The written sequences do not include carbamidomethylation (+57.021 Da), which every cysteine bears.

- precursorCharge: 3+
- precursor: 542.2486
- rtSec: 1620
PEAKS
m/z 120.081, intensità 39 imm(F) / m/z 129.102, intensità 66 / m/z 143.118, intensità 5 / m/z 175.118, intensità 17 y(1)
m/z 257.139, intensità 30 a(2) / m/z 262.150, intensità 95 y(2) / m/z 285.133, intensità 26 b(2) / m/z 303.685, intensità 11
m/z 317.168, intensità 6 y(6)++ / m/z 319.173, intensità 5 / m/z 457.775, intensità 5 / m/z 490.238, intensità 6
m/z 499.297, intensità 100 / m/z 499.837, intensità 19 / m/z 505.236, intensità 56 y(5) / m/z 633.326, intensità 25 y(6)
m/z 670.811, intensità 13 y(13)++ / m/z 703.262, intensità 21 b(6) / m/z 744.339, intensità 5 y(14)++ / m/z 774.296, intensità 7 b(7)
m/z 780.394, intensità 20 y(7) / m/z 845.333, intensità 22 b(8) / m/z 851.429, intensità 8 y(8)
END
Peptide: HFSDTDAAFKGADSR [confident, 99%]
Modified residues: none; Formula: C69H101N21O25; Error: -2.3 ppm; Explained intensity: 64%; Cleavages seen: 9 of 14; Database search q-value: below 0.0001; Precursor neutral mass: 1623.724 Da; Order taken from the database: S3-D6, G11-D13

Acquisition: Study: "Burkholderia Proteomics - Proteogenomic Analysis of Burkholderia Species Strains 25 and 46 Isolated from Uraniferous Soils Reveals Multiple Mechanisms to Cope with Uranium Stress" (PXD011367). Species sampled: Burkholderia sp. H5.7(2011). The peptides result from digestion with trypsin. Tandem mass spectra were obtained on Q Exactive.